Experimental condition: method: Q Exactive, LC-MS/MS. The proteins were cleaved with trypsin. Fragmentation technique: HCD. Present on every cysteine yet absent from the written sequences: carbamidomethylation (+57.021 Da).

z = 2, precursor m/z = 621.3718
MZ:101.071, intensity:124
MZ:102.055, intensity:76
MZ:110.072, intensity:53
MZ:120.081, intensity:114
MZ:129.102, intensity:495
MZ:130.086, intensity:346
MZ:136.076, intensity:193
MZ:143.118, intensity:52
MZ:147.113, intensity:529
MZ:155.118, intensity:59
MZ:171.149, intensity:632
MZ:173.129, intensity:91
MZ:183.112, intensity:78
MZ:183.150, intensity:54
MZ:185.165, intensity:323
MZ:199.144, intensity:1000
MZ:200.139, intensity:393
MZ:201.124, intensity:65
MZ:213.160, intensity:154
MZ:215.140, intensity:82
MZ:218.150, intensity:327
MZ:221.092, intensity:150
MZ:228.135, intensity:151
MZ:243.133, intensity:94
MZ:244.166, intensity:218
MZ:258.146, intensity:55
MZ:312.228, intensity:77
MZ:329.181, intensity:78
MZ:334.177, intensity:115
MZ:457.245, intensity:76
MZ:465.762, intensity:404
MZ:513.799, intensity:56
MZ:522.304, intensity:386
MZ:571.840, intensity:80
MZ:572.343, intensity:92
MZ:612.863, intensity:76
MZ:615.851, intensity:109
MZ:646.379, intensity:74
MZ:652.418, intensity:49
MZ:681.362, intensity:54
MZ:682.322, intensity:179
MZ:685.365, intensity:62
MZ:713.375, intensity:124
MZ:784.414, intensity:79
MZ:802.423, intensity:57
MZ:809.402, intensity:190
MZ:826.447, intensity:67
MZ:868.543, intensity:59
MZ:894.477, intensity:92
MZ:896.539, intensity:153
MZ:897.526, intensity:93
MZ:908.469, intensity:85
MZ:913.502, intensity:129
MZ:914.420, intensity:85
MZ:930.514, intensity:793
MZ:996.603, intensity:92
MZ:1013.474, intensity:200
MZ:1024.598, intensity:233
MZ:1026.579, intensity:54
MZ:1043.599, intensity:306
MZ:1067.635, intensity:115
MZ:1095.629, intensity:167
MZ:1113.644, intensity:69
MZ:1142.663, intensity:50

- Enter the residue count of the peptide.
  Its length is 11 residues.

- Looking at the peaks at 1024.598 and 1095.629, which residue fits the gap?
  Observed 71.031, residue mass 71.037, matched to alanine (A).

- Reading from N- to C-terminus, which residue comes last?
  That is lysine (K).

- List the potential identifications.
  VVIPRSPFQAK
Est. probability: 0.99

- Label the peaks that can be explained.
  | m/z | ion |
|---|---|
| 101.071 | Q immonium |
| 120.081 | F immonium |
| 129.102 | y1-H2O |
| 130.086 | y1-NH3 |
| 147.113 | y1 |
| 171.149 | a2 |
| 185.165 | int VI-CO |
| 199.144 | b2 |
| 200.139 | y2-H2O |
| 201.124 | y2-NH3 |
| 213.160 | int VI |
| 218.150 | y2 |
| 312.228 | b3 |
| 329.181 | y3-NH3 |
| 457.245 | y8-NH3²⁺ |
| 465.762 | y8²⁺ |
| 522.304 | y9²⁺ |
| 571.840 | y10²⁺ |
| 572.343 | y10²⁺+i |
| 612.863 | precursor-NH3²⁺ |
| 652.418 | b6 |
| 713.375 | int PRSPFQ |
| 868.543 | a8 |
| 896.539 | b8 |
| 930.514 | y8 |
| 996.603 | a9 |
| 1024.598 | b9 |
| 1026.579 | y9-NH3 |
| 1043.599 | y9 |
| 1067.635 | a10 |
| 1095.629 | b10 |
| 1142.663 | y10 |

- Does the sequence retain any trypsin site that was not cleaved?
  1 left uncut: after R5.

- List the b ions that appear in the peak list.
  b2, b3, b6, b8, b9 and b10.